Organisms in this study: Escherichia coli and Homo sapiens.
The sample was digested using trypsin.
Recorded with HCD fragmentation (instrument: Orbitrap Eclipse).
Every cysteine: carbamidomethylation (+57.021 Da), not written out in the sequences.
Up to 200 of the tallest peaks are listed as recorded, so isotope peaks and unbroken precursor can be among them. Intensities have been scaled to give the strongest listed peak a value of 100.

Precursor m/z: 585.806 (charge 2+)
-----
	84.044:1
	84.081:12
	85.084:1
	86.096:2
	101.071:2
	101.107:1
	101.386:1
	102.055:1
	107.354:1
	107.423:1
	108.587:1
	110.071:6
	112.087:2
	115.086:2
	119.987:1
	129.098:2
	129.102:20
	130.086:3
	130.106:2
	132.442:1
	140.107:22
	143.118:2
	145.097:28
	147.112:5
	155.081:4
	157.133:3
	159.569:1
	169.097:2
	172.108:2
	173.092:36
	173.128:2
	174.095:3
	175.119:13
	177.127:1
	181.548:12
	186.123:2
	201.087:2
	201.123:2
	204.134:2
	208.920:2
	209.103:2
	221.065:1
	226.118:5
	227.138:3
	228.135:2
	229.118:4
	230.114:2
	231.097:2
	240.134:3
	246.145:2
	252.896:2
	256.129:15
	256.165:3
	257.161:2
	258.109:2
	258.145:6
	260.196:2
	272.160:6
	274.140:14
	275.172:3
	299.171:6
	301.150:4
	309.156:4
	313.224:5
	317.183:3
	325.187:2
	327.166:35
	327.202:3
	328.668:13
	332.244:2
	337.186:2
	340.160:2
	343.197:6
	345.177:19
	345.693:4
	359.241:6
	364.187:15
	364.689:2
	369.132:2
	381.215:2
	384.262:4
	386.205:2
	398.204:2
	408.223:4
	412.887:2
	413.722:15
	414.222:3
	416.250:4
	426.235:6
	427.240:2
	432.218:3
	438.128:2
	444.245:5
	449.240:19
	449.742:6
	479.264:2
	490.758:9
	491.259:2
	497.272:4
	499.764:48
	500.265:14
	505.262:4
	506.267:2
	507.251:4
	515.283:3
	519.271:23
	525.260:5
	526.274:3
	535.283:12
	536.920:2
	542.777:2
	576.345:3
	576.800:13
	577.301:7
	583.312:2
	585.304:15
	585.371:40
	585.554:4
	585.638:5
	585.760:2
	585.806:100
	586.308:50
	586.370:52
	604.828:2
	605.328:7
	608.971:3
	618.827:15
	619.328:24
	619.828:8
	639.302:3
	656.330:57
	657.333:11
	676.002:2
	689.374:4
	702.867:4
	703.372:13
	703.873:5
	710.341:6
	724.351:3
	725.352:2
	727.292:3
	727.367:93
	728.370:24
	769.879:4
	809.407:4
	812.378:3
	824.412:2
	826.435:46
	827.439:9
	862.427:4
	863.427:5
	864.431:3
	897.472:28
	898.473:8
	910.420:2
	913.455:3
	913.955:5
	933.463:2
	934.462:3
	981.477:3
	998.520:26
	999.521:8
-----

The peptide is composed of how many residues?
The peptide has 10 residues.

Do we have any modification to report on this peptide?
Yes, the following: propionylation on K9.

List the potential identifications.
TATAVAHCK[Propionyl]R, probability 90%

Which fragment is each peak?
175.119 [y1], 359.241 [y2], 519.271 [y3], 656.330 [y4], 727.367 [y5], 364.187 [y5++], 826.435 [y6], 413.722 [y6++], 897.472 [y7], 449.240 [y7++], 998.520 [y8], 499.764 [y8++], 535.283 [y9++], 173.092 [b2], 274.140 [b3], 345.177 [b4], 444.245 [b5], 515.283 [b6], 812.378 [b8], 639.302 [y4-NH3], 710.341 [y5-NH3], 809.407 [y6-NH3], 490.758 [y8-H2O++], 526.274 [y9-H2O++], 155.081 [b2-H2O], 256.129 [b3-H2O], 327.166 [b4-H2O], 426.235 [b5-H2O], 497.272 [b6-H2O], 145.097 [a2], 246.145 [a3], 317.183 [a4], 416.250 [a5], 576.800 [precursor-H2O++], 585.806 [precursor++], 209.103 [int AH], 272.160 [int TAV], 343.197 [int ATAV], 369.132 [int AHC], 110.071 [imm(H)], 112.087 [imm(R-NH3)], 174.095 [b2 isotope], 364.689 [y5++ isotope], 414.222 [y6++ isotope], 427.240 [b5-H2O isotope], 449.742 [y7++ isotope], 491.259 [y8-H2O++ isotope], 500.265 [y8++ isotope], 577.301 [precursor-H2O++ isotope], 586.308 [precursor++ isotope], 657.333 [y4 isotope], 728.370 [y5 isotope], 827.439 [y6 isotope], 898.473 [y7 isotope], 999.521 [y8 isotope]

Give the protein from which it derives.
Small ribosomal subunit protein uS9 (RPS16, P62249, Homo sapiens), residues 18 to 27.